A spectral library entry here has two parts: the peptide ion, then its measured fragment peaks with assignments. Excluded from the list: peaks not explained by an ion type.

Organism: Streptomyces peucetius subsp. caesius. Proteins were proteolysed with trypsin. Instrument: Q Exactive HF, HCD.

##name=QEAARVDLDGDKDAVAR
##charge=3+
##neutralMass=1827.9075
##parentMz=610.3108
M/Z	Relative	assignment
158.092	0.14	y1-NH3
175.120	0.73	y1
330.195	0.19	y6^2
345.225	0.15	y3
376.689	0.18	b7-H2O^2
416.266	1.00	y4
531.288	0.57	y5
604.305	0.26	parent-H2O^3
604.637	0.40	parent-NH3^3
659.382	0.21	y6
753.354	0.29	b7-NH3
786.406	0.21	y15^2
831.425	0.13	y8
866.423	0.14	b8-NH3
946.456	0.13	y9
981.466	0.14	b9-NH3
$$$$
Est. probability: 99%

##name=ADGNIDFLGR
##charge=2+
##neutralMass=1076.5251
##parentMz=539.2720
M/Z	Relative	assignment
86.097	1.00	immonium L/I
87.056	0.12	immonium N
88.040	0.09	immonium D
120.081	0.46	immonium F
158.093	0.10	y1-NH3
159.076	0.24	a2
172.072	0.14	int GN
175.119	0.31	y1
187.072	0.33	b2
232.140	0.26	y2
287.101	0.10	int DGN
345.225	0.20	y3
358.134	0.09	b4
492.294	0.70	y4
607.321	0.95	y5
720.405	0.29	y6
891.465	0.13	y8
$$$$
Est. probability: 99%

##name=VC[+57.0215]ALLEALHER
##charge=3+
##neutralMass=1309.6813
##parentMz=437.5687
M/Z	Relative	assignment
110.072	0.47	immonium H
133.044	0.22	immonium C(cam)
158.092	0.15	y1-NH3
175.119	0.90	y1
232.110	0.17	a2
260.106	0.17	b2
304.163	0.20	y2
345.159	0.65	int C[+57.0215]AL
434.238	0.20	y7^2
441.222	0.50	y3
554.304	0.31	y4
625.342	0.88	y5
754.384	0.92	y6
867.469	1.00	y7
980.556	0.28	y8
$$$$
Est. probability: 99%

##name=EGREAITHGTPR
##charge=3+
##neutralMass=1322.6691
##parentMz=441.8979
M/Z	Relative	assignment
110.072	1.00	immonium H
175.119	0.22	y1
255.145	0.21	y2-NH3
272.173	0.13	y2
284.154	0.45	y5^2
412.230	0.26	y4-H2O
430.242	0.63	y4
435.893	0.07	parent-H2O^3
515.257	0.08	a5
543.253	0.27	b5
567.302	0.34	y5
628.341	0.18	a6
656.336	0.19	b6
668.346	0.15	y6
739.371	0.25	b7-H2O
757.384	0.22	b7
$$$$
Est. probability: 99%

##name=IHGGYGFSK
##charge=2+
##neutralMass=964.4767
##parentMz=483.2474
M/Z	Relative	assignment
84.081	0.37	immonium K-NH3
86.097	0.46	immonium L/I
110.072	0.86	immonium H
120.081	0.18	immonium F
129.103	0.42	y1-H2O
130.087	0.17	y1-NH3
136.076	0.15	immonium Y
147.113	0.31	y1
195.087	0.08	int HG
223.156	0.27	a2
234.145	0.28	y2
251.151	0.47	b2
335.132	0.07	int GGYG
417.697	0.10	y8-H2O^2
426.703	1.00	y8^2
438.235	0.12	y4
658.319	0.08	y6
715.341	0.52	y7
$$$$
Est. probability: 99%